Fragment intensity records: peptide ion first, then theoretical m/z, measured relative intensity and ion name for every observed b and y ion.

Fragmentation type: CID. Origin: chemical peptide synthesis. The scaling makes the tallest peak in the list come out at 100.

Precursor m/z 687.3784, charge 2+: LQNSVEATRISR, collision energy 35
242.150	48	b_2
262.151	20	y_2
352.214	33	y_6(2+)
356.193	16	b_3
375.235	41	y_3
416.735	10	y_7(2+)
443.225	17	b_4
466.270	11	y_8(2+)
509.786	50	y_9(2+)
531.336	15	y_4
542.293	15	b_5
556.807	6	b_10(2+)
566.807	87	y_10(2+)
600.323	14	b_11(2+)
630.836	40	y_11(2+)
632.384	32	y_5
671.336	29	b_6
703.421	100	y_6
742.373	6	b_7
832.464	42	y_7
843.421	7	b_8
931.532	18	y_8
999.522	42	b_9
1018.564	15	y_9
1112.606	30	b_10
1132.607	28	y_10
1199.638	91	b_11

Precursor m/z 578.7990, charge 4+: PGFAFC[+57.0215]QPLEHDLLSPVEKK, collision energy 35
168.444	1	y_4(3+)
202.629	1	y_3(2+)
252.163	1	y_4(2+)
267.501	1	y_7(3+)
275.208	3	y_2
300.689	8	y_5(2+)
302.150	3	b_3
305.195	1	y_8(3+)
344.205	6	y_6(2+)
373.187	9	b_4
389.224	1	y_10(3+)
400.747	1	y_7(2+)
404.250	2	y_3
432.238	1	y_11(3+)
457.289	4	y_8(2+)
469.933	1	y_12(3+)
514.803	1	y_9(2+)
520.255	14	b_5
544.970	1	y_14(3+)
583.332	1	y_10(2+)
598.314	3	y_15(3+)
600.372	15	y_5
642.795	1	b_11(2+)
647.854	8	y_11(2+)
671.015	2	y_17(3+)
680.286	7	b_6
687.404	9	y_6
700.309	8	b_12(2+)
704.396	5	y_12(2+)
722.694	1	b_19(3+)
739.045	5	y_19(3+)
752.922	100	y_13(2+)
756.851	19	b_13(2+)
800.488	3	y_7
808.345	13	b_7
813.393	13	b_14(2+)
816.951	5	y_14(2+)
856.909	7	b_15(2+)
896.967	3	y_15(2+)
905.397	1	b_8
905.435	1	b_16(2+)
913.572	1	y_8
954.969	1	b_17(2+)
970.501	1	y_16(2+)
1006.019	1	y_17(2+)
1018.482	1	b_9
1019.491	2	b_18(2+)
1028.599	1	y_9
1079.554	1	y_18(2+)
1083.538	1	b_19(2+)
1147.524	1	b_10
1165.658	1	y_10
1284.583	1	b_11
1294.700	1	y_11
1399.610	1	b_12
1407.784	1	y_12
1512.694	1	b_13

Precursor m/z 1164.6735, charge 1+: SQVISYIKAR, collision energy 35
374.251	11	y_3
428.250	8	b_4
487.335	10	y_4
515.282	8	b_5
650.398	31	y_5
678.346	39	b_6
737.430	12	y_6
791.430	30	b_7
850.515	33	y_7
919.525	6	b_8
949.583	5	y_8
990.562	100	b_9
1077.641	7	y_9

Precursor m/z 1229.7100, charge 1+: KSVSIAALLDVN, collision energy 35
402.235	1	b_4
460.240	1	y_4
515.319	2	b_5
573.324	1	y_5
586.356	4	b_6
644.361	1	y_6
657.393	7	b_7
715.398	1	y_7
770.477	18	b_8
828.483	1	y_8
883.561	30	b_9
915.515	1	y_9
998.588	45	b_10
1014.583	1	y_10
1097.656	100	b_11
1101.615	1	y_11

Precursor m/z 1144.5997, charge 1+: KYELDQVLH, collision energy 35
368.229	1	y_3
421.208	5	b_3
496.288	21	y_4
534.292	13	b_4
611.315	8	y_5
649.319	31	b_5
724.399	17	y_6
777.378	16	b_6
853.441	12	y_7
876.446	81	b_7
989.530	100	b_8
1016.505	11	y_8